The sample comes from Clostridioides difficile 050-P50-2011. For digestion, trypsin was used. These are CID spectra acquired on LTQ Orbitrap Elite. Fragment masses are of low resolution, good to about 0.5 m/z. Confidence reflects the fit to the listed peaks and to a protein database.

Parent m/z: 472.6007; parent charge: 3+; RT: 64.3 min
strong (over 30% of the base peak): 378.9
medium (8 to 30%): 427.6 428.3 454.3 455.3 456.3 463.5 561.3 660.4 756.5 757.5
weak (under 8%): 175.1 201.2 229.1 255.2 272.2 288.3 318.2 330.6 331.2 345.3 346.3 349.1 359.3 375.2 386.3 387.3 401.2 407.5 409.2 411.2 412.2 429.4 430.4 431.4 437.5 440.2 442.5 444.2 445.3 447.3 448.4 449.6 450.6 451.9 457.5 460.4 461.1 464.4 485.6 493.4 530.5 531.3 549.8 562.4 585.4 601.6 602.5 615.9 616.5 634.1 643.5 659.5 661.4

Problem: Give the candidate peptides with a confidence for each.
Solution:
1. NAYVIVPEVLGNK (firm)

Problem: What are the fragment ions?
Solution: y(3) at 318.2, y(5) at 530.5, y(6) at 659.5, y(7) at 756.5, y(7)^2 at 378.9, y(8)^2 at 428.3, y(11)^2 at 615.9, b(3) at 349.1, b(5) at 561.3, b(6) at 660.4, b(5)+i at 562.4, b(6)+i at 661.4

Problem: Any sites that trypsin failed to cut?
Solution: No missed cleavages.

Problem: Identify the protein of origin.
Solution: Peptidoglycan-binding exported protein (SAMEA1402366_02389, A0AB74R4Y5), residues 166 to 178 (not unique: other genes encoding it, 4).

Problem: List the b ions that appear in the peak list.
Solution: b3, b5 and b6.

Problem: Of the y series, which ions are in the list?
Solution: y3, y5, y6, y7, y8 and y11.